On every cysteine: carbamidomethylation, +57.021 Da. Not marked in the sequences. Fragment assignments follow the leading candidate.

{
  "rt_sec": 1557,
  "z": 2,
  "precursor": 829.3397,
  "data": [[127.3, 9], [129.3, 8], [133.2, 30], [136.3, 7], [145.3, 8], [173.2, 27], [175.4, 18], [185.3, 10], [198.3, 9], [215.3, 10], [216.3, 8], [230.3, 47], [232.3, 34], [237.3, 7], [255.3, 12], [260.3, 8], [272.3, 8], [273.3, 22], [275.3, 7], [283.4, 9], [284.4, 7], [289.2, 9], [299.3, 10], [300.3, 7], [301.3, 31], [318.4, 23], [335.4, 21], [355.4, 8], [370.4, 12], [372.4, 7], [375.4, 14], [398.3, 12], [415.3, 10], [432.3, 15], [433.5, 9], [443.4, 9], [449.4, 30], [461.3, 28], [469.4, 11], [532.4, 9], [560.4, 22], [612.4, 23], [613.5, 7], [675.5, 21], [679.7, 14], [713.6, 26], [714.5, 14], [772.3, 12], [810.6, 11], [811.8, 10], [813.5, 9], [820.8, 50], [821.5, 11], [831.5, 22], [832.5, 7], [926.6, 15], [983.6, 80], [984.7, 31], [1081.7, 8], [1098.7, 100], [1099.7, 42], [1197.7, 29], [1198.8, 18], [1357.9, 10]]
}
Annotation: 136.3 [imm(Y)]; 145.3 [a2]; 173.2 [b2]; 175.4 [y1]; 230.3 [b3]; 273.3 [a4]; 283.4 [b4-H2O]; 301.3 [b4]; 318.4 [y2-NH3]; 335.4 [y2]; 432.3 [y3-NH3]; 443.4 [b5-H2O]; 449.4 [y3]; 461.3 [b5]; 532.4 [a6]; 560.4 [b6]; 612.4 [y4]; 613.5 [y4 13C]; 675.5 [b7]; 679.7 [y11^2]; 713.6 [y5]; 714.5 [y5 13C]; 772.3 [y14^2]; 810.6 [y6-NH3]; 813.5 [b9-H2O]; 820.8 [p-H2O^2]; 831.5 [b9]; 832.5 [b9 13C]; 926.6 [y7]; 983.6 [y8]; 984.7 [y8 13C]; 1081.7 [y9-NH3]; 1098.7 [y9]; 1099.7 [y9 13C]; 1197.7 [y10]; 1198.8 [y10 13C]; 1357.9 [y11]
First choice: N[Deamidated]GGACVDGVNTYNCR, probability 95%
Modifications: deamidation on N1; Intensity explained: 75%; Protein: Neurogenic locus notch homolog protein 1 (Notch1, Q01705); Location: 268-282; Observed mass: 1656.665 Da; Order taken from the database: none

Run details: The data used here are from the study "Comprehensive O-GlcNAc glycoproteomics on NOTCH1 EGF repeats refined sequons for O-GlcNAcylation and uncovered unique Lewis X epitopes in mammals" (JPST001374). Source species: Mus musculus. The digest was prepared with trypsin. The spectra come from Orbitrap Fusion, and fragmentation was by HCD. The fragment scans are low resolution (about ±0.5 m/z).